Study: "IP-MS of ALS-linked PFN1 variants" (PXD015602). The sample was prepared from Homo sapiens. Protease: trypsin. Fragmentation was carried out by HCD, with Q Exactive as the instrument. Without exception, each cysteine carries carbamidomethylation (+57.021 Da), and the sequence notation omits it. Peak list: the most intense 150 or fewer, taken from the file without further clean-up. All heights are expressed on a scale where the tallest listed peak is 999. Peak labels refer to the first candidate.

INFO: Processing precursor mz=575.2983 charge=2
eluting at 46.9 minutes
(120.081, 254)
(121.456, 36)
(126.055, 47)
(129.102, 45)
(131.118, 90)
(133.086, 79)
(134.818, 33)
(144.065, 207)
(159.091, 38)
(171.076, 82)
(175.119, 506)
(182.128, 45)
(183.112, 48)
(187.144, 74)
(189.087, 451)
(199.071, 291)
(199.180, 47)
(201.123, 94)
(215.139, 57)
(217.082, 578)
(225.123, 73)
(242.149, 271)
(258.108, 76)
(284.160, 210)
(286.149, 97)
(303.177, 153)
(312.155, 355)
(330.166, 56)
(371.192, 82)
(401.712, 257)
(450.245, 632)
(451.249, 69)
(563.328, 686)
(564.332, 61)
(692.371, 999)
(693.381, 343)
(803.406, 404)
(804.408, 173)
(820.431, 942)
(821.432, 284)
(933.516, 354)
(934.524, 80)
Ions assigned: y(1) +R (175.12) | y(2) +Q (303.18) | y(3) +F (450.25) | y(4) +I (563.33) | y(5) +E (692.37) | y(6) +Q (820.43) | y(7) +L (933.52) | b(2) +DT (217.08) | b(3) +L (330.17) | y(2)-NH3 (286.15) | y(6)-NH3 (803.41) | y(6)-H2O²⁺ (401.71) | b(2)-H2O (199.07) | b(3)-H2O (312.16) | a(2) (189.09) | int(TL-CO) (187.14) | int(TL) (215.14) | int(LQ) (242.15) | int(QE) (258.11) | int(LQE) (371.19) | immonium F (120.08) | y(3)+i (451.25) | y(4)+i (564.33) | y(6)-NH3+i (804.41) | y(6)+i (821.43) | y(7)+i (934.52)
Peptide: DTLQEIFQR
Assignment confidence: confident
Next best: none close
PTMs: none
Precursor mass error: -0.5 ppm
Matched intensity: 84%
Precursor neutral mass: 1148.582 Da
Residues whose order the peaks leave open: D1-T2